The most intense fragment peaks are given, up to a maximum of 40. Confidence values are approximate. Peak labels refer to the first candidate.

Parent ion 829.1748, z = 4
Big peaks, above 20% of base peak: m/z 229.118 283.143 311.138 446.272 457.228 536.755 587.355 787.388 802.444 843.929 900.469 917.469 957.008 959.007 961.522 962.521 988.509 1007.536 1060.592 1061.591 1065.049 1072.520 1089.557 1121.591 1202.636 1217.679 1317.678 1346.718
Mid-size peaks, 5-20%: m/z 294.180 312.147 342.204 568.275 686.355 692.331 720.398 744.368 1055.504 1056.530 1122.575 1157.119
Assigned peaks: y4 = 446.272, y11++ = 686.355, y13++ = 787.388, y14++ = 843.929, y15++ = 900.469, y16++ = 957.008, y17++ = 1007.536, y18++ = 1065.049, y19++ = 1121.591, y20++ = 1157.119, b10 = 1072.520, b10++ = 536.755, y18-NH3++ = 1056.530, b13-H2O++ = 692.331
Call: QVEKANEAMAIDTLLISDELFRHQDVATR - strong
Molecular formula: C142H233N41O48S
Mass error: -2.2 ppm
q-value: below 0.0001
Source protein: Protein pelota homolog (PELO, Q9BRX2)
Position in protein: 298-326
Protein's organism: Homo sapiens
Neutral mass: 3312.670 Da
Residues whose order the peaks leave open: Q1-M9, S17-D18, E19-D25, V26-R29

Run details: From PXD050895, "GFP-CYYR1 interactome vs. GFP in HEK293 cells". Organism: Homo sapiens. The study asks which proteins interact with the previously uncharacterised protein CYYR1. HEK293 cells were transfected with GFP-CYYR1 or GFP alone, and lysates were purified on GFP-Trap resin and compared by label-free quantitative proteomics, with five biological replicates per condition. For digestion, trypsin was used. Fragmentation by HCD; spectra measured on Q Exactive HF-X.